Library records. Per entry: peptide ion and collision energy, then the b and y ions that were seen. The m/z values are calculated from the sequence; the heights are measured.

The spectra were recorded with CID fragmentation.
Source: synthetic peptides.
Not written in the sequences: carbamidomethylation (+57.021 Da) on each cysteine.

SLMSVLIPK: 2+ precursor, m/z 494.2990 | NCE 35
147.113:2 y1
201.123:31 b2
244.166:45 y2
332.164:9 b3
357.250:37 y3
394.241:35 y7^2
419.196:5 b4
450.783:5 y8^2
470.334:16 y4
518.264:4 b5
569.402:8 y5
631.348:25 b6
656.434:36 y6
744.432:36 b7
787.475:100 y7
841.485:3 b8
900.559:1 y8

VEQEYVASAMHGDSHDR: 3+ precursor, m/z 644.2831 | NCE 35
229.118:8 b2
290.146:1 y2
315.136:5 y5^2
343.646:1 y6^2
357.177:5 b3
412.176:4 y7^2
486.219:13 b4
513.215:6 y9^2
514.237:6 y4
556.731:16 y10^2
592.249:25 y11^2
623.282:20 b11^2
629.264:15 y5
649.283:1 b5
651.793:1 b12^2
686.285:4 y6
709.306:1 b13^2
723.315:37 y13^2
748.351:7 b6
752.822:2 b14^2
787.836:38 y14^2
819.388:4 b7
823.344:3 y7
851.866:100 y15^2
878.865:2 b16^2
906.420:3 b8
954.385:2 y8
977.457:1 b9
1025.422:1 y9
1108.498:1 b10
1302.578:1 b12

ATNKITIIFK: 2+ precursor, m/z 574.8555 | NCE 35
173.092:2 b2
287.135:4 b3
294.181:42 y2
311.202:4 y5^2
315.184:2 b6^2
367.744:1 y6^2
371.727:4 b7^2
407.265:24 y3
415.230:13 b4
428.269:3 b8^2
431.792:5 y7^2
488.813:68 y8^2
501.803:3 b9^2
520.349:14 y4
528.314:29 b5
539.337:28 y9^2
621.397:57 y5
629.362:8 b6
734.481:100 y6
742.446:18 b7
855.530:39 b8
862.576:23 y7
976.619:19 y8
1002.598:21 b9
1077.667:1 y9

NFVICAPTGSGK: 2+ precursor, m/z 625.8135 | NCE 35
204.134:2 y2
262.119:24 b2
273.648:1 y6^2
291.166:1 y3
348.188:2 y4
361.187:70 b3
389.182:1 y8^2
445.724:2 y9^2
449.235:2 y5
474.271:24 b4
495.258:7 y10^2
546.288:19 y6
568.792:5 y11^2
617.325:35 y7
634.302:4 b5
705.339:9 b6
777.356:72 y8
802.392:3 b7
890.440:100 y9
903.439:2 b8
960.461:1 b9
989.508:61 y10
1047.493:4 b10
1104.514:1 b11
1136.577:1 y11

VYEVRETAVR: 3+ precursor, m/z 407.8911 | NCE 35
173.116:1 y3^2
175.119:1 y1
263.139:11 b2
274.187:1 y2
288.161:1 y5^2
324.179:1 b5^2
345.224:1 y3
366.212:2 y6^2
388.701:1 b6^2
392.182:1 b3
415.746:10 y7^2
446.272:1 y4
474.743:1 b8^2
480.267:100 y8^2
491.250:1 b4
524.277:1 b9^2
561.799:24 y9^2
575.315:1 y5
647.351:1 b5
776.394:1 b6
948.479:1 b8

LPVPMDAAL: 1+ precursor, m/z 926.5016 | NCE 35
310.213:1 b3
389.203:2 y4
407.265:1 b4
520.244:1 y5
538.306:3 b5
617.296:100 y6
653.333:17 b6
716.365:7 y7
724.370:12 b7
795.407:28 b8
813.417:10 y8

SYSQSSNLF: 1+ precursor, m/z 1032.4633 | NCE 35
338.135:1 b3
466.193:1 b4
480.245:1 y4
553.225:4 b5
567.277:3 y5
640.257:3 b6
695.336:4 y6
754.300:8 b7
782.368:12 y7
867.384:100 b8
945.431:1 y8